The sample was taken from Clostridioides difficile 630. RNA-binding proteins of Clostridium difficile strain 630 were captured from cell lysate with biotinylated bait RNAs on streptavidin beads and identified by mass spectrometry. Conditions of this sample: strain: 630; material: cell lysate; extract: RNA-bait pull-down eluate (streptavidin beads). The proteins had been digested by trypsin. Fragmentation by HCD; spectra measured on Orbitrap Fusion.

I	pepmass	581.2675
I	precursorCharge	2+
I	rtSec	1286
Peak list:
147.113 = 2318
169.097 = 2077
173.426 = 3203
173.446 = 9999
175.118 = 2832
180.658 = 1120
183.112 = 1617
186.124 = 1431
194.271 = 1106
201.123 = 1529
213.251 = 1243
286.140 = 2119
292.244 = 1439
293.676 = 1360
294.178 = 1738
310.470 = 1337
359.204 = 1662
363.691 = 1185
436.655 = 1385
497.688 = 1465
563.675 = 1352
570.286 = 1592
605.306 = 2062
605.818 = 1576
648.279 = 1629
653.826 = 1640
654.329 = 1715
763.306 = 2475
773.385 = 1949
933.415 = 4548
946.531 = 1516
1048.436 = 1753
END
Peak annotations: 147.113 y1+ | 201.123 a2+ | 286.140 b3+ | 648.279 y5+ | 763.306 y6+ | 933.415 y8+ | 1048.436 y9+
Top hit: LDGLDEEENK 99%
Mods: none
Elemental formula: C47H76N12O22
Intensity explained: 25%
Species: Clostridioides difficile
Precursor neutral mass: 1160.520 Da